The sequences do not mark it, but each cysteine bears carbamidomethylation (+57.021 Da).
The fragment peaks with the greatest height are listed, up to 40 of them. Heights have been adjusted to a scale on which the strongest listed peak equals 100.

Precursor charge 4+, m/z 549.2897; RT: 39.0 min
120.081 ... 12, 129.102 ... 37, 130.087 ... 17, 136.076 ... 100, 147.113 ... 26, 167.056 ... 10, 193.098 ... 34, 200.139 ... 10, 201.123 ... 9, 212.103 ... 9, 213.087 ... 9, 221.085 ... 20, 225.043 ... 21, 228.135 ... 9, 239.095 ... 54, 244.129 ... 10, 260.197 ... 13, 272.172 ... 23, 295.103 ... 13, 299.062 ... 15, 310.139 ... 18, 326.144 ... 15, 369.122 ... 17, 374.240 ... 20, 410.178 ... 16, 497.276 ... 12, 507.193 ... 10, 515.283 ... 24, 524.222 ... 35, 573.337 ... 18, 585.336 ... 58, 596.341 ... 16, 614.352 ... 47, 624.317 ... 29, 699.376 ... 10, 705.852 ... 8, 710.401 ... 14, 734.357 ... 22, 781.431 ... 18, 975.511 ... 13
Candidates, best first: {"DKTVAVLGYGSQGHAHAQNLK": "99%"}
Mods: none; Molecular formula: C95H152N30O30; Monoisotopic mass: 2193.1291 Da; Error: +0.3 ppm; Residues the ladder does not order: D1-K2, T3-A5, G10-Q12, G13-H14, A17-Q18
Interpreted peaks: y1-H2O (129.10); y1-NH3 (130.09); immonium Y (136.08); y1 (147.11); int(NL-CO) (200.14); int(TV) (201.12); int(NL) (228.14); b2 (244.13); y2 (260.20); y3 (374.24); b5-H2O (497.28); b5 (515.28); y5 (573.34); b6-H2O (596.34); b6 (614.35); y12^2 (624.32); y13^2 (705.85); y6 (710.40); y14^2 (734.36); y7 (781.43); y9 (975.51)
Likely interfering peptide: GSHQNPPDLNPNNLK (3+), giving b4 (410.18); b5 (524.22); y5 (585.34); y6 (699.38)

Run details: Conditions of this sample: organism: Clostridium kluyveri-dominated enrichment culture; material: cell pellet; medium: mineral medium. The enzyme used for digestion was trypsin. Precursors were fragmented using HCD; instrument: Q Exactive.